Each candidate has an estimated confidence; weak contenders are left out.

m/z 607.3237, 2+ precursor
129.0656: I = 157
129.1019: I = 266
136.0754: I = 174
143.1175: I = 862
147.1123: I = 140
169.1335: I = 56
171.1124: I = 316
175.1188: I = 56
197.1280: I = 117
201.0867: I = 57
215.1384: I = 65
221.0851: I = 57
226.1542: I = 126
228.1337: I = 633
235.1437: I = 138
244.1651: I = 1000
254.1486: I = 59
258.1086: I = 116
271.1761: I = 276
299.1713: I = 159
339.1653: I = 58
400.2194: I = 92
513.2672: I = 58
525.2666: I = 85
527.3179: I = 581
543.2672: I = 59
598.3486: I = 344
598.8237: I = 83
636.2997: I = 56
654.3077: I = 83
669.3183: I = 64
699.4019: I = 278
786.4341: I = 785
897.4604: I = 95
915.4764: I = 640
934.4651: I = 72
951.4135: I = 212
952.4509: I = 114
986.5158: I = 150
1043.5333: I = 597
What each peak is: 129.0656 -> internal-GA; 129.1019 -> y1-H2O; 143.1175 -> a2; 147.1123 -> y1; 169.1335 -> internal-VP-CO; 171.1124 -> b2; 197.1280 -> internal-VP; 201.0867 -> internal-AE; 226.1542 -> y2-H2O; 228.1337 -> b3; 244.1651 -> y2; 258.1086 -> internal-GAE; 271.1761 -> a4; 299.1713 -> b4; 513.2672 -> y11-H2O++; 527.3179 -> y5; 598.3486 -> y6; 669.3183 -> b8-H2O; 699.4019 -> y7; 786.4341 -> y8; 897.4604 -> y9-H2O; 915.4764 -> y9; 986.5158 -> y10; 1043.5333 -> y11
Call: GLGAESTAPSVPK
Confidence: 99%
PTMs: none
Formula: C52H88N14O19
Calculated monoisotopic mass: 1212.6350 Da
Backbone bonds with an ion: 9 of 12
Species: Cricetulus griseus

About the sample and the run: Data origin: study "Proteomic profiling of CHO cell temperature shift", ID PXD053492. Sample: Cricetulus griseus. Recorded for this sample: strain: CHO-K1 (monoclonal antibody producing); material: cells; medium: SFM-II; treatment: 37 °C (no shift). The digestion used trypsin. Peptides were fragmented with HCD and the spectra were recorded on Orbitrap Eclipse.